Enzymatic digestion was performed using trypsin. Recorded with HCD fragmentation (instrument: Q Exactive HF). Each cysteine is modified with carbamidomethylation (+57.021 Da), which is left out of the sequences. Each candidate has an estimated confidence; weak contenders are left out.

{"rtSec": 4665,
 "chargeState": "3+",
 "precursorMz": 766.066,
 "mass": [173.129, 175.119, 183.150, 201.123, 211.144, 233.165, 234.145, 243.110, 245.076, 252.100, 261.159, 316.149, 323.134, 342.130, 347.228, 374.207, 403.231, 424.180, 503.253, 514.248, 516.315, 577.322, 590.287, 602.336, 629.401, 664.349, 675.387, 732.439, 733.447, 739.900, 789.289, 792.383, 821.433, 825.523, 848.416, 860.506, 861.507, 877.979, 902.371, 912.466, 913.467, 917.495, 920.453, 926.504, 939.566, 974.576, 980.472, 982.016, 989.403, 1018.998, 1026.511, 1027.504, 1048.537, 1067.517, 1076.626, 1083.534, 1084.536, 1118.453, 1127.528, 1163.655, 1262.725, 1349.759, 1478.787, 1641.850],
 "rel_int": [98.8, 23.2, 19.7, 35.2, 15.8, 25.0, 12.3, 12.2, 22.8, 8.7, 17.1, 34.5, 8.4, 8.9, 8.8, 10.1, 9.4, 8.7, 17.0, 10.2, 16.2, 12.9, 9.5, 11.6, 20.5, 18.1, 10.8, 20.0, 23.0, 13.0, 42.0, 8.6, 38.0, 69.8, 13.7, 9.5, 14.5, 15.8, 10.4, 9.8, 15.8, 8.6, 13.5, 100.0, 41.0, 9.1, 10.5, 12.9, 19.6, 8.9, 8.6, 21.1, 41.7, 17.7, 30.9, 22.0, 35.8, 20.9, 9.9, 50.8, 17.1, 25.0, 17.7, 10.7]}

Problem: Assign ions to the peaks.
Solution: y1 +R = 175.12 | y3 +LD = 403.23 | y4 +L = 516.32 | y5 +L = 629.40 | y7 +PV = 825.52 | y8 +N = 939.57 | y9 +H = 1076.63 | y10 +S = 1163.66 | y11 +V = 1262.73 | y12 +S = 1349.76 | y12^2+ = 675.39 | y13 +E = 1478.79 | y13^2+ = 739.90 | y14 +Y = 1641.85 | y14^2+ = 821.43 | y15^2+ +L = 877.98 | y16^2+ +P = 926.50 | y18^2+ +DE = 1048.54 | b2 +SL = 201.12 | b3 +D = 316.15 | y16-H2O^2+ = 917.50 | y17-H2O^2+ = 982.02 | a2 = 173.13 | internal PL-CO = 183.15 | internal PL = 211.14 | internal DE = 245.08 | internal DEP = 342.13 | internal PLY = 374.21 | internal EPLY = 503.25 | internal PLYES = 590.29

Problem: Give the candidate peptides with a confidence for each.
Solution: SLDEPLYESVSHNPVLLLDR [99%]

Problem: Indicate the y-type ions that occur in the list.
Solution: y1, y3, y4, y5, y7, y8, y9, y10, y11, y12, y13, y14, y15, y16 and y18.